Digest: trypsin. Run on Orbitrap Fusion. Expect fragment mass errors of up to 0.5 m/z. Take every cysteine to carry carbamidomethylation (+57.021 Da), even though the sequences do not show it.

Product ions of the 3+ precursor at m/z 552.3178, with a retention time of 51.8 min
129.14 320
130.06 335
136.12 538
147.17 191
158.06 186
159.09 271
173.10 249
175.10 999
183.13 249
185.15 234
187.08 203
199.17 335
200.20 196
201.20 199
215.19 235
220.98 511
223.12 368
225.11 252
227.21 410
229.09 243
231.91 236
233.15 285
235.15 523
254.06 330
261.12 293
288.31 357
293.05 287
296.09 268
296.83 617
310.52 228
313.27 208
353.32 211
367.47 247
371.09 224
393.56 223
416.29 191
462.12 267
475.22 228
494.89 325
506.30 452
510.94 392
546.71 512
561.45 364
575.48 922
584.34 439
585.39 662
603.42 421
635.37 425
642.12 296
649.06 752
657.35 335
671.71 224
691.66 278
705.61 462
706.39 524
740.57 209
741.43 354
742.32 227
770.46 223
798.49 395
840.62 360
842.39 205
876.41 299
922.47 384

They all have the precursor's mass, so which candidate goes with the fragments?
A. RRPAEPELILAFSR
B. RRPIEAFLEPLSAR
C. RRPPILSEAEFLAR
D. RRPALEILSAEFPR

Choice C (RRPPILSEAEFLAR). How many b and y ions does each candidate match? 8 for A, 6 for B, 18 for C and 9 for D.

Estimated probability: 99%
Explained peaks: 175.10: y1; 575.48: b10 2+; 649.06: b11 2+; 706.39: y6; 546.71: parent-H2O 3+; 705.61: b12 2+; 506.30: y4; 635.37: y5; 603.42: b5-NH3; 510.94: b9 2+; 922.47: y8; 129.14: a1; 462.12: y8 2+; 367.47: b6 2+; 229.09: y2-NH3; 475.22: b8 2+; 313.27: b2; 158.06: y1-NH3